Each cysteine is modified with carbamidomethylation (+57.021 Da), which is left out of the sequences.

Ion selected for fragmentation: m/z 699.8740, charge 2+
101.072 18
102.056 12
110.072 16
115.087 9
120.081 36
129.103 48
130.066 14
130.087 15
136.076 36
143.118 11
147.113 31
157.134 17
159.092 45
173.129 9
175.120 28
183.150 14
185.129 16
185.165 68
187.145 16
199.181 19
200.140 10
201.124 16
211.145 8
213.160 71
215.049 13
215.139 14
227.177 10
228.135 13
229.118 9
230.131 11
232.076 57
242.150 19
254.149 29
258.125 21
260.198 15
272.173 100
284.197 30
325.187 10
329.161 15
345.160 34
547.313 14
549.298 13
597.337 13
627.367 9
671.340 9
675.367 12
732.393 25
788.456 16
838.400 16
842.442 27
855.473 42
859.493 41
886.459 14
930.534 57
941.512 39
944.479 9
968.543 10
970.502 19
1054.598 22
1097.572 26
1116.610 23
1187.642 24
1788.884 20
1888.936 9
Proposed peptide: ACLIVSNFALYK, favoured
Neutral mass: 1397.733 Da
Marked peaks:
imm(F): 120.081
y1-H2O: 129.103
y1-NH3: 130.087
imm(Y): 136.076
y1: 147.113
b2: 232.076
b3: 345.160
y7: 842.442
y8: 941.512
y9: 1054.598

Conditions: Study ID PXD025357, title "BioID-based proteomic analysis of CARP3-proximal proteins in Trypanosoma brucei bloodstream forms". Sample origin: Trypanosoma brucei. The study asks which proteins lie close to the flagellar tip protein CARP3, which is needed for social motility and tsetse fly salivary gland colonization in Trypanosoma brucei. Enzyme used for proteolysis: trypsin. Instrument for these spectra: Q Exactive. Fragment peaks have been charge-reduced to 1+ wherever their charge could be determined.